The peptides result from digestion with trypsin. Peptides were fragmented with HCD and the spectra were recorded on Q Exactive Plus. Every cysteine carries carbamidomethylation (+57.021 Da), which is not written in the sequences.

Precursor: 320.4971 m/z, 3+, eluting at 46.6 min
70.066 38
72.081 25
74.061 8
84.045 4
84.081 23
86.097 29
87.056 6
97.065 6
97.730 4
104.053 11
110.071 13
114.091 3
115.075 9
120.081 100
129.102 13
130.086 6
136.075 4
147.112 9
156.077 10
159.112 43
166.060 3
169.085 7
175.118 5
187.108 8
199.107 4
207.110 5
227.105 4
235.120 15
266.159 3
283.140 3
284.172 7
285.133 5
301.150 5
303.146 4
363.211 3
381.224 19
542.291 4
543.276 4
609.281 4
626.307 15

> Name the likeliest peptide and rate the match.
FSVNMPHK [99%]

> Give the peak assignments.
147.112 y1, 74.061 y1 2+, 284.172 y2, 381.224 y3, 626.307 y5, 129.102 y1-H2O, 130.086 y1-NH3, 266.159 y2-H2O, 363.211 y3-H2O, 609.281 y5-NH3, 207.110 a2, 159.112 SV-CO internal, 187.108 SV internal, 235.120 PH internal, 283.140 SVN-H2O internal, 301.150 SVN internal, 70.066 P immonium, 72.081 V immonium, 84.081 K-NH3 immonium, 87.056 N immonium, 104.053 M immonium, 110.071 H immonium, 120.081 F immonium